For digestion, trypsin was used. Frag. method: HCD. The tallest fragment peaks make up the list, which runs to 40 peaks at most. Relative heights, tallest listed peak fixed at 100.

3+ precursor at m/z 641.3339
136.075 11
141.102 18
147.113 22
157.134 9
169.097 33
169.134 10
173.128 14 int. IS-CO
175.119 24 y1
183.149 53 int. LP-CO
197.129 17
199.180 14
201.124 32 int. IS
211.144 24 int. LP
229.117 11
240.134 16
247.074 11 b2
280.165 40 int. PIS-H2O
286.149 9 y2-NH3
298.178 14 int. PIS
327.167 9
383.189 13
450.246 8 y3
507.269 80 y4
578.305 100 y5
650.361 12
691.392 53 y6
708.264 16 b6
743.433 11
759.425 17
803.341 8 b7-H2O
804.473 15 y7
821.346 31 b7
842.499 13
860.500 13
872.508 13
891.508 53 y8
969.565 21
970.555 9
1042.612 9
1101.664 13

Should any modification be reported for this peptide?
No reportable modification.

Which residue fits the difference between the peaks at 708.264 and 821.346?
Difference 113.082, in line with leucine or isoleucine (L/I) (residue mass 113.084).

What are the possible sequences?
{"MDEQGFLPISLIAGFQR": 0.99}

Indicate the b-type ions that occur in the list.
b2, b6 and b7.

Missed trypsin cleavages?
Missed cleavages: none.

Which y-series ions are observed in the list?
y1, y3, y4, y5, y6, y7 and y8.

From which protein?
La-related protein 1B (LARP1B, Q659C4), residues 242 to 258.